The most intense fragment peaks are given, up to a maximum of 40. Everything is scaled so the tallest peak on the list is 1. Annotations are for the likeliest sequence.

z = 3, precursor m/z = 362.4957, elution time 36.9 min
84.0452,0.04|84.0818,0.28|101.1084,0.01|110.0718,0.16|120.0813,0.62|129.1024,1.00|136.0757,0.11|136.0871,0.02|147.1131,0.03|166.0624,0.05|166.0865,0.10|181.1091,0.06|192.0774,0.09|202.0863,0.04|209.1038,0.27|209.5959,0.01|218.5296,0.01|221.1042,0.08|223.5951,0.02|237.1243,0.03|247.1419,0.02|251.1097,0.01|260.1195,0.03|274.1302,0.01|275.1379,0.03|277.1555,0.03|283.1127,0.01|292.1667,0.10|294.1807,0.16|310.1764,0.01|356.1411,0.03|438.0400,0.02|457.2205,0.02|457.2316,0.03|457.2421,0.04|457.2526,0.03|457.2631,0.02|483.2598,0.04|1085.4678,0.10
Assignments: 166.0865 = y(1) +F, 294.1807 = y(2) +K, 457.2421 = y(3) +Y, 209.1038 = b(2) +AH, 356.1411 = b(3) +M(ox), 277.1555 = y(2)-NH3, 181.1091 = a(2), 1085.4678 = precursor, 292.1667 = internal-YK, 84.0818 = K-NH3 immonium, 101.1084 = K immonium, 110.0718 = H immonium, 120.0813 = F immonium, 136.0757 = Y immonium
Top hit: AHM(ox)DGTYKF, very strong, 99%
Error: +0.5 ppm; Explained intensity: 55%; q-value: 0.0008

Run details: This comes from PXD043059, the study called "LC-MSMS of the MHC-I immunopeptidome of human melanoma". The material is from Homo sapiens. Conditions of this sample: extract: MHC class I immunoprecipitated peptides. The peptides went into the measurement without being digested by a protease. Run on orbitrap.